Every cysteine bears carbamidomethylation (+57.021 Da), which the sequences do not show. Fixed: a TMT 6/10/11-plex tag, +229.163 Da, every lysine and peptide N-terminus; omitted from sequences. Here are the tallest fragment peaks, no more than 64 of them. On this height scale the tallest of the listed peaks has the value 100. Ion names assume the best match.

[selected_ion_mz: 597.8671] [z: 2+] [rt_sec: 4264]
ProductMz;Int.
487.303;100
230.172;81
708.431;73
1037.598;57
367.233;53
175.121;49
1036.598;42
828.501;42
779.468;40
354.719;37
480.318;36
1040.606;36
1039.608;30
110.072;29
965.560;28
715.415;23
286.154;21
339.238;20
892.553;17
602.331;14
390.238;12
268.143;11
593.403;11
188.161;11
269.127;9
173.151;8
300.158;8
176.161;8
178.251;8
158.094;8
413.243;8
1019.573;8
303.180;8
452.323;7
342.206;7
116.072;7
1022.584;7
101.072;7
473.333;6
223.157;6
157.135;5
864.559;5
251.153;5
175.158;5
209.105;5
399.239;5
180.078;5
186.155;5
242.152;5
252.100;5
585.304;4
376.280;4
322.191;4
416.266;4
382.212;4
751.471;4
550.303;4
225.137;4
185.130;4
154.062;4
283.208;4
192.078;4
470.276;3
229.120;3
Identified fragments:
  175.12 y1 +R
  303.18 y2 +Q
  416.27 y3 +L
  487.30 y4 +A
  602.33 y5 +D
  715.42 y6 +I
  828.50 y7 +L
  367.23 b1 +H
  480.32 b2 +L
  593.40 b3 +I
  708.43 b4 +D
  354.72 b4++
  779.47 b5 +A
  390.24 b5++
  892.55 b6 +L
  158.09 y1-NH3
  286.15 y2-NH3
  399.24 y3-NH3
  470.28 y4-NH3
  585.30 y5-NH3
  339.24 a1
  452.32 a2
  751.47 a5
  864.56 a6
  157.14 AL-CO internal
  185.13 AL internal
  229.12 ID internal
  242.15 LQ internal
  300.16 IDA internal
  342.21 LID internal
  413.24 LIDA internal
  101.07 immonium Q
  110.07 immonium H
  230.17 intact tag
Best match: HLIDALQR
Assignment confidence: high
PTMs: only the fixed ones
Formula: C50[13C]4H92N15[15N]O14
Monoisotopic mass: 1193.7083 Da
Mass error: +9.5 ppm
Bonds covered: 7 of 7
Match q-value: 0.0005
From protein: Transcriptional regulator, CdaR (Dhaf_2339, B8FTD6)
Protein's organism: Desulfitobacterium hafniense
Measured neutral mass: 1193.720 Da
Order taken from the database: none

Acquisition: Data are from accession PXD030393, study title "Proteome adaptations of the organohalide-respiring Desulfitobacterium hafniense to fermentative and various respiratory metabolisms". organism=Desulfitobacterium hafniense DCB-2. Experimental condition: strain: DCB-2; material: cells; extract: OFF-Gel peptide fraction; fraction: 09. The sample was digested using trypsin. Which instrument and fragmentation? Orbitrap Fusion Lumos and HCD.